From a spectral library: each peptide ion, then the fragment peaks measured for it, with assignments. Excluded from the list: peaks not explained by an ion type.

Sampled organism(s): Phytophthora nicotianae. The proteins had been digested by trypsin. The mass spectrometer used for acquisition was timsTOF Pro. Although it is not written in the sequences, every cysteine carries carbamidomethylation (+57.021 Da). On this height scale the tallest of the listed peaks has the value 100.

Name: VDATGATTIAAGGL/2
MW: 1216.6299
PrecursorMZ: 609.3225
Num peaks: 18
246.1470 23 y3
317.1850 27 y4
387.1870 19 b4
388.2250 53 y5
501.3030 13 y6
515.2540 41 b6
600.8140 20 precursor-NH3^2
602.3600 23 y7
616.3080 58 b7
699.3290 58 b8-H2O
703.3980 25 y8
717.3550 57 b8
812.4240 100 b9-H2O
830.4350 24 b9
883.4550 65 b10-H2O
901.4670 61 b10
954.4980 14 b11-H2O
1011.5280 19 b12-H2O
Est. probability: 0.99